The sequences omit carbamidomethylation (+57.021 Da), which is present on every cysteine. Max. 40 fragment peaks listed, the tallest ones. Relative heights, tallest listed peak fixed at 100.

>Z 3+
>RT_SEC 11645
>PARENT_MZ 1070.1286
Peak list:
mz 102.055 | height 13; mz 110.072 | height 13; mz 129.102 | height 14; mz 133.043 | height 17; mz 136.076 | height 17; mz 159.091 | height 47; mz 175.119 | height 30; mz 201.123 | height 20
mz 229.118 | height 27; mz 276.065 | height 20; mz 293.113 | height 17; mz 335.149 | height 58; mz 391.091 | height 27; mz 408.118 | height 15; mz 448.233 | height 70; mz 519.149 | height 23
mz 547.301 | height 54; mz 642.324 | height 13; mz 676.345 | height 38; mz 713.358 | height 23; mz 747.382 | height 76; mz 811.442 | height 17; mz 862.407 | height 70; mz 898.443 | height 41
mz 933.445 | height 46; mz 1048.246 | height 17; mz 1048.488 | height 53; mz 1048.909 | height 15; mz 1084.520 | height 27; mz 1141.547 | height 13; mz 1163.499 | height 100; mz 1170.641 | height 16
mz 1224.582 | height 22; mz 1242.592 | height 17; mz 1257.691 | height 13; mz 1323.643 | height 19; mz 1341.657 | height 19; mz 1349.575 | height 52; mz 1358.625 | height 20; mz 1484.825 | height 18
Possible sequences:
#1 VELYHAGQWGTVCDDQWDDADAEVICR - almost certain
Modifications: only the fixed ones
Chemical formula: C137H198N38O48S2
Monoisotopic mass: 3207.3662 Da
Precursor mass error: -0.7 ppm
Matched intensity: 83%
Cleavages seen: 18 of 26
Taxon: Homo sapiens
Neutral mass: 3207.364 Da
Order taken from the database: V1-E2, L3-H5, G7-Q8, C13-Q16
Peak labels:
* 102.055 = imm. E
* 110.072 = imm. H
* 133.043 = imm. C(cam)
* 136.076 = imm. Y
* 159.091 = imm. W
* 175.119 = y1
* 201.123 = a2
* 229.118 = b2
* 276.065 = int CD
* 335.149 = y2
* 391.091 = int CDD
* 448.233 = y3
* 519.149 = int CDDQ
* 547.301 = y4
* 642.324 = b5
* 676.345 = y5
* 713.358 = b6
* 747.382 = y6
* 862.407 = y7
* 898.443 = b8
* 933.445 = y8
* 1084.520 = b9
* 1141.547 = b10
* 1163.499 = y10
* 1224.582 = b11-H2O
* 1242.592 = b11
* 1323.643 = b12-H2O
* 1341.657 = b12
* 1349.575 = y11

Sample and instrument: Taxon: Homo sapiens. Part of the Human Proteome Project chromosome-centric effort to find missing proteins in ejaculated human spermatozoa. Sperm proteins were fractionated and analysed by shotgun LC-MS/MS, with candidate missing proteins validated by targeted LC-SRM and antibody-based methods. Conditions of this sample: material: ejaculated spermatozoa. enzyme=trypsin. The technique used to fragment the peptides was HCD.